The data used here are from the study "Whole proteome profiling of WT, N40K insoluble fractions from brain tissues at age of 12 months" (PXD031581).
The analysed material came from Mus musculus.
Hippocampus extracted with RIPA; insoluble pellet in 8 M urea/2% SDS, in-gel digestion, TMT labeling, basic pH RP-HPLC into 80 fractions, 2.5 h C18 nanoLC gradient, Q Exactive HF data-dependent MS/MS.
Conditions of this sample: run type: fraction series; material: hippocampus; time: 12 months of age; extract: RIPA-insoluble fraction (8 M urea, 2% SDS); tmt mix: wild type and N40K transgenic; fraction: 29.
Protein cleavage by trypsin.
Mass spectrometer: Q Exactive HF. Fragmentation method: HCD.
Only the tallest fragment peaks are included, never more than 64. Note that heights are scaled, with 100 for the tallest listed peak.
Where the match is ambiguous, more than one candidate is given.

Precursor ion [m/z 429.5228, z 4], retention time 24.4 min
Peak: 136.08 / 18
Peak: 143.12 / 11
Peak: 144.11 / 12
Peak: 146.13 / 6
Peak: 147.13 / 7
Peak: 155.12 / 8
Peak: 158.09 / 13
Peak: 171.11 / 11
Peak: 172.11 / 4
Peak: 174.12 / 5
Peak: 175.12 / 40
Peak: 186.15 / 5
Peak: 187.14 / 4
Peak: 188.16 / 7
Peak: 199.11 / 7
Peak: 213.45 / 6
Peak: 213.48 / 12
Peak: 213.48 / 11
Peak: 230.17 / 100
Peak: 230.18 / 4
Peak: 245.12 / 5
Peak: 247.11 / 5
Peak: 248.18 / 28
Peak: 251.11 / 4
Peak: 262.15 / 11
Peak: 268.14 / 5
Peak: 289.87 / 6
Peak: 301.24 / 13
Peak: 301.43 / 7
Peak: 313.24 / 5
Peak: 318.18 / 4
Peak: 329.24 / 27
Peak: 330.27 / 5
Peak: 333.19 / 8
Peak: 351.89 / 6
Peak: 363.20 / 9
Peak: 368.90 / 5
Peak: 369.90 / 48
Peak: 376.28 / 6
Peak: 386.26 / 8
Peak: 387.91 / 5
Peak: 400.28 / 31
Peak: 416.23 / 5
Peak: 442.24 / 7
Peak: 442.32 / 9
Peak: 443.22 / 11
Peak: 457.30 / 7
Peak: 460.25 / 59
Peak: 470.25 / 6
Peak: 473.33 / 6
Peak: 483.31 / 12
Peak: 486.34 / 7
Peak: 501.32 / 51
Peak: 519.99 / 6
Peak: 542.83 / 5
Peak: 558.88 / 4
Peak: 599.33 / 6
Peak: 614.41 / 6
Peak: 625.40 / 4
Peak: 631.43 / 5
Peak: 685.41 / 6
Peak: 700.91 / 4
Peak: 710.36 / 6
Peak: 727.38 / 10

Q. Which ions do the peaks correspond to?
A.
mz,ion
175.12,y1
262.15,y2
363.20,y3
460.25,y4
329.24,b1
400.28,b2
501.32,b3
614.41,b4
486.34,b5(2+)
158.09,y1-NH3
245.12,y2-NH3
442.24,y4-H2O
443.22,y4-NH3
599.33,y5-NH3
727.38,y6-NH3
542.83,y7-NH3(2+)
685.41,y10-NH3(2+)
483.31,b3-H2O
301.24,a1
473.33,a3
171.11,int PT-CO
199.11,int PT
230.17,cleaved tag

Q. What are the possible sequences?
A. [TMT6plex]-VATIK[TMT6plex]QRPTSR
Posterior probability: 99%
Could also be: none found

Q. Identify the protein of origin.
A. SH3 and multiple ankyrin repeat domains protein 2 (Shank2, Q80Z38), residues 419 to 429.

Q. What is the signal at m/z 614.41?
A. m/z 614.41 is identified as b4, representing the first 4 residues (VATI), charge 1+.